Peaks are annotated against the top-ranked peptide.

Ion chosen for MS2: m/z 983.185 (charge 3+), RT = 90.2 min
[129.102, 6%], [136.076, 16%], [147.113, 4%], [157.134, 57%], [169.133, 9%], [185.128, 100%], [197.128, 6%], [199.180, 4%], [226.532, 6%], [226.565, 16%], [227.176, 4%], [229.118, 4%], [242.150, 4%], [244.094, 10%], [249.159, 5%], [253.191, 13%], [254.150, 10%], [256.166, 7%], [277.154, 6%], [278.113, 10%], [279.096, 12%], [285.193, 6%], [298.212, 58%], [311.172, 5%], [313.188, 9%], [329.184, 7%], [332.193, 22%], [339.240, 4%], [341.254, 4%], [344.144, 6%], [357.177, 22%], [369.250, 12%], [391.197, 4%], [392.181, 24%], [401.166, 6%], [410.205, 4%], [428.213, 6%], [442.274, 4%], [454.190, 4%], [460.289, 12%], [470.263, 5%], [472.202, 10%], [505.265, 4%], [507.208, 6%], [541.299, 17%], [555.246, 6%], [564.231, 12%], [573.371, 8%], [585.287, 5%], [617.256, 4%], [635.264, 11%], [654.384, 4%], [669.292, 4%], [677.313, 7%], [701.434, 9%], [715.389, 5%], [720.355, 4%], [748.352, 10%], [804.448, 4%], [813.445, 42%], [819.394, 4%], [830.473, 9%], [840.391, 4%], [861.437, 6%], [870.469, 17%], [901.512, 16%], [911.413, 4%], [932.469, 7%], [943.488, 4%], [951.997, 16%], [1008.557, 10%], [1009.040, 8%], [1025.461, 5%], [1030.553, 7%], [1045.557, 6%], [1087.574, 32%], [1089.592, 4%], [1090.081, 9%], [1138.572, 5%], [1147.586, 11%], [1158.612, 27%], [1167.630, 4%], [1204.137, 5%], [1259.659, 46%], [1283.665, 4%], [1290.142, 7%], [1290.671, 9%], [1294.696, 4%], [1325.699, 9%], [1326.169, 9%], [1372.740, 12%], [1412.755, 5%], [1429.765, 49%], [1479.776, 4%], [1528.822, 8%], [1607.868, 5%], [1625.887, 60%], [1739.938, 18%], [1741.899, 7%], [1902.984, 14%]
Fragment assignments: y1-H2O at 129.102 | immonium Y at 136.076 | y1 at 147.113 | a2 at 157.134 | int PV-CO at 169.133 | b2 at 185.128 | int PV at 197.128 | int LI-CO at 199.180 | int LI at 227.176 | int DI at 229.118 | int QL at 242.150 | int AGD at 244.094 | int YI-CO at 249.159 | int PVG at 254.150 | int YI at 277.154 | int YN at 278.113 | int DY at 279.096 | b3 at 298.212 | int NPV at 311.172 | y3 at 332.193 | a4 at 341.254 | int DID at 344.144 | int IAGD at 357.177 | b4 at 369.250 | int IYN at 391.197 | int IDY at 392.181 | int GDID at 401.166 | y4-H2O at 442.274 | y4 at 460.289 | int IDYI at 505.265 | int DIDY at 507.208 | b6 at 541.299 | int DYIY at 555.246 | y5 at 573.371 | b7 at 654.384 | y6 at 701.434 | y14^2 at 715.389 | y16-H2O^2 at 804.448 | y16^2 at 813.445 | y7 at 830.473 | y17^2 at 870.469 | y8 at 901.512 | b9 at 932.469 | y18-NH3^2 at 943.488 | y18^2 at 951.997 | y9 at 1030.553 | b10 at 1045.557 | y10 at 1087.574 | y20^2 at 1090.081 | y21-H2O^2 at 1138.572 | y21^2 at 1147.586 | y11 at 1158.612 | y22^2 at 1204.137 | y12 at 1259.659 | y24^2 at 1290.142 | y13 at 1372.740 | y14 at 1429.765 | y15 at 1528.822 | y16-H2O at 1607.868 | y16 at 1625.887 | y17 at 1739.938 | y18 at 1902.984
Best hit: ALIAGDIDYIYNPVGLTAGEAEQLKGQK (secure, 99%)
Theoretical neutral mass: 2946.5339 Da
Explained intensity: 79%
Bond coverage: 24 of 27
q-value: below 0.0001
Protein: ABC-type dipeptide transport system, periplasmic component (Ferpe_1462, H9UDD8)
Protein positions: 282-309
Neutral mass: 2946.533 Da

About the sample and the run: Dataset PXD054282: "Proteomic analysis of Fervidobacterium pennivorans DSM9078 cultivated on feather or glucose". Taxonomy: Fervidobacterium pennivorans DSM 9078. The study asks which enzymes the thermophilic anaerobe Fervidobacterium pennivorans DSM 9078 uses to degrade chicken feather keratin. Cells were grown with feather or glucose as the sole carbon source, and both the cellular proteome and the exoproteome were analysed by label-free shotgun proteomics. Recorded for this sample: strain: DSM 9078; genome: CP003260. Cleavage enzyme: trypsin. The peptides were measured on Orbitrap Exploris 480.